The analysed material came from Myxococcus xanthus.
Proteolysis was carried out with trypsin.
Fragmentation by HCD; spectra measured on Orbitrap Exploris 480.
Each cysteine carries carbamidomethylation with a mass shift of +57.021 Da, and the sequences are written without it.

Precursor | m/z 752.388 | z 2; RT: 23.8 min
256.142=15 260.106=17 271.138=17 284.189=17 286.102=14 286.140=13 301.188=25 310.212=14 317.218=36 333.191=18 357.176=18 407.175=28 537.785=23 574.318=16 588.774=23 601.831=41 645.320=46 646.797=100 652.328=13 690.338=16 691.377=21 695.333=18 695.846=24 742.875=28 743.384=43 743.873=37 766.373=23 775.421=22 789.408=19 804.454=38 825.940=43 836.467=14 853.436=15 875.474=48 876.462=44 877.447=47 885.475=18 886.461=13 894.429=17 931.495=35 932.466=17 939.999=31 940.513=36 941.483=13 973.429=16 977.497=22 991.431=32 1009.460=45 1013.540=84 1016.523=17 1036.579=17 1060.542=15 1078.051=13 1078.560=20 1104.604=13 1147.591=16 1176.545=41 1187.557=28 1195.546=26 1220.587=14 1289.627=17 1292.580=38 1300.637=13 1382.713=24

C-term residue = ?
K, that is, lysine.

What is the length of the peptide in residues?
Number of residues: 13.

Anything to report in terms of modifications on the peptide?
No, none to report.

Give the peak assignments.
286.140 -> int DIG; 310.212 -> b3-H2O; 317.218 -> y3; 588.774 -> y10(2+); 645.320 -> y11(2+); 690.338 -> y6; 695.846 -> y12(2+); 743.384 -> parent-H2O(2+); 743.873 -> parent-NH3(2+); 973.429 -> y8-H2O; 991.431 -> y8; 1176.545 -> y10; 1187.557 -> b10; 1289.627 -> y11; 1300.637 -> b11

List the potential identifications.
LTIGKDWEEDIGK (0.99)